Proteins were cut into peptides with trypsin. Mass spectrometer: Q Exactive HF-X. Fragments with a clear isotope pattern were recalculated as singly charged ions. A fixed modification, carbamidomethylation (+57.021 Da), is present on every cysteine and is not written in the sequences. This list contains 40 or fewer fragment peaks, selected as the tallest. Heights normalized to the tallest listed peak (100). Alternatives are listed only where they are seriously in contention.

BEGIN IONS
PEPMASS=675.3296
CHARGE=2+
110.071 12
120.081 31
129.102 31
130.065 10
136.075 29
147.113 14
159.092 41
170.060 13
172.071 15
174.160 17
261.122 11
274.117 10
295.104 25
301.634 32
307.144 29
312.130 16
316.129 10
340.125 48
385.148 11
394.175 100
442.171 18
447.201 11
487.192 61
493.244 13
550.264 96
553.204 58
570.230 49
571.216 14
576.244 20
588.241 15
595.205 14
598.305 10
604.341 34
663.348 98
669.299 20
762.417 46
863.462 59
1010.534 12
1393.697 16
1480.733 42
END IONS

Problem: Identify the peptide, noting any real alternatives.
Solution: {"(-17.03)-QGGNFTVLGVSCK": "very strong, 99%"}

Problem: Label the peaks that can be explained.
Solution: 120.081 [imm F], 129.102 [y1-H2O+], 147.113 [y1+], 172.071 [GN internal], 307.144 [y2+], 312.130 [a4+], 340.125 [b4+], 394.175 [y3+], 487.192 [b5+], 493.244 [y4+], 550.264 [y5+], 570.230 [b6-H2O+], 571.216 [b6-NH3+], 588.241 [b6+], 663.348 [y6+], 669.299 [b7-H2O+], 762.417 [y7+], 863.462 [y8+], 1010.534 [y9+]

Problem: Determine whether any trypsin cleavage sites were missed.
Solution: No.